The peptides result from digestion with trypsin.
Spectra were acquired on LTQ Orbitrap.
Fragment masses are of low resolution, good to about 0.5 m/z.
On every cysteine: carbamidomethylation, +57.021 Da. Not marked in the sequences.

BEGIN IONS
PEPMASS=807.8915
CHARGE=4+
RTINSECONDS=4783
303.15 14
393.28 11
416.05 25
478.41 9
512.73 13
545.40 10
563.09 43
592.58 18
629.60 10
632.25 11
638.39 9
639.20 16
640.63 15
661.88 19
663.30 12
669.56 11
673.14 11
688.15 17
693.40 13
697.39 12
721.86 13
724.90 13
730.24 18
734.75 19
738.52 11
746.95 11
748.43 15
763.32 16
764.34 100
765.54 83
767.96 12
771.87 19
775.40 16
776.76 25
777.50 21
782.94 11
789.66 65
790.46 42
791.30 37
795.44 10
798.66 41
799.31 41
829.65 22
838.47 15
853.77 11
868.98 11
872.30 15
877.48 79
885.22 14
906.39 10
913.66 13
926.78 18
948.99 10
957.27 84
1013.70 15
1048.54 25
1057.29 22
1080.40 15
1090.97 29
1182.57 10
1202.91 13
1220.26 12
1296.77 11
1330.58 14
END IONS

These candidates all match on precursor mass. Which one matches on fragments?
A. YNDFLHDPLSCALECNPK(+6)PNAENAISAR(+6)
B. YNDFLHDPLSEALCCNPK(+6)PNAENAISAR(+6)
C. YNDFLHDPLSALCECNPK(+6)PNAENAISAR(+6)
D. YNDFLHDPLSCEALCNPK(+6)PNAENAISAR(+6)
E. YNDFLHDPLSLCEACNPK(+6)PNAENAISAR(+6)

Answer: E, YNDFLHDPLSLCEACNPK(+6)PNAENAISAR(+6). The b and y ion matches total 16 for A, 18 for B, 17 for C, 17 for D and 20 for E.

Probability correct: 0.99
Ions assigned:
b3: 393.28
y12(2+): 640.63
y13(2+): 697.39
b12(2+): 738.52
y7-18: 748.43
y14(2+): 777.50
b14(2+): 838.47
y16(2+): 877.48
y17(2+): 957.27
y10: 1048.54
b18(2+): 1090.97
y11: 1182.57
y22(2+): 1220.26
b22(2+): 1296.77